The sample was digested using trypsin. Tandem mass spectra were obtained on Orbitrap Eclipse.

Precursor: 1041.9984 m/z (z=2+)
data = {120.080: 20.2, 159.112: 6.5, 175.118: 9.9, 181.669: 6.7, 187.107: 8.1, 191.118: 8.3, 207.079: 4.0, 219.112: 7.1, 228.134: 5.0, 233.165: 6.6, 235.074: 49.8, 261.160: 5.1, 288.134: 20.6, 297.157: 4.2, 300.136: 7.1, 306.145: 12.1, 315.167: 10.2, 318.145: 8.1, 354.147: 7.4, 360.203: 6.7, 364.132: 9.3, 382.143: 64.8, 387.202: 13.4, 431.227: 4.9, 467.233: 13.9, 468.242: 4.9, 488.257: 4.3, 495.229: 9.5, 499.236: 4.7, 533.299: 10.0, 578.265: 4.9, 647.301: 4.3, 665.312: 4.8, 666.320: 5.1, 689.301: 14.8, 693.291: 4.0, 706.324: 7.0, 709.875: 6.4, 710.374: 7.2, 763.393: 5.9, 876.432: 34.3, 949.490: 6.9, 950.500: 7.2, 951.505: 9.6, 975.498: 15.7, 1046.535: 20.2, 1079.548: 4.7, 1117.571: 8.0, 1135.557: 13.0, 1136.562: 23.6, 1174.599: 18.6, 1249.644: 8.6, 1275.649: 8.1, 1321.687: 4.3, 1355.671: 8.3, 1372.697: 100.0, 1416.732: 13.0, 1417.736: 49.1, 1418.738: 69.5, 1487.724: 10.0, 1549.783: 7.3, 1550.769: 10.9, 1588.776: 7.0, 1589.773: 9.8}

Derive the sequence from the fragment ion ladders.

For the precursor at m/z 1041.9984 in charge state 2+, the neutral mass is 2081.982 Da.

Here is the y series, read from the C-terminus and starting from water plus a proton (19.018):
y1 175.118: +156.100 = R
y3 360.203: +185.085 = tentatively A + N, or G + Q, order unknown
y4 488.257: +128.054 = Q
y ion 706.324: +218.067 = tentatively A + M(+15.99), or M + S, order unknown
y ion 876.432: +170.108 = tentatively A + V, or G + L/I, order unknown
y ion 975.498: +99.066 = V
y ion 1046.535: +71.037 = A
y ion 1117.571: +71.036 = A
y ion 1174.599: +57.028 = G
y ion 1275.649: +101.050 = T
y ion 1372.697: +97.048 = P
y ion 1487.724: +115.027 = D
y ion 1588.776: +101.052 = T
Final y -> MH+: 494.21 = a gap (residues unknown)

The b series goes from the N-terminus, and its starting value is a proton (1.007):
b2 235.074: +234.067 = tentatively M(+15.99) + S, order unknown
b3 382.143: +147.069 = F
b4 495.229: +113.086 = L/I

That gives [234.067]FLTDPTGAAV[170.108][218.067]Q[185.085]R; these steps do not settle the rest. Each L may be isoleucine.

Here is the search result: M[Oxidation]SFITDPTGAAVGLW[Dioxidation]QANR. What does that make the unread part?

- M[Oxidation]S: calculated 234.067, observed 234.067
- GL: calculated 170.106, observed 170.108
- W[Dioxidation]: calculated 218.069, observed 218.067
- AN: calculated 185.080, observed 185.085
The peptide's calculated mass is 2081.984 Da.

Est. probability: 0.90
Peak labels: y13 at 1372.697; b3 at 382.143; b2 at 235.074; y7 at 876.432; imm. F at 120.080; y9 at 1046.535; y11 at 1174.599; y8 at 975.498; y5-NH3 at 689.301; a4 at 467.233; y14 at 1487.724; y1 at 175.118; y15 isotope at 1589.773; b4 at 495.229; b3-H2O at 364.132; y13-NH3 at 1355.671; y12 at 1275.649; b3-CH4SO at 318.145; y10 at 1117.571; a3 at 354.147; y5 at 706.324; y15 at 1588.776; y3 at 360.203; int. FI-CO at 233.165; int. FI at 261.160; int. AVG at 228.134; b5-H2O at 578.265; b4-CH4SO at 431.227; b6-CH4SO at 647.301; y4 at 488.257; b6-H2O at 693.291; a2 at 207.079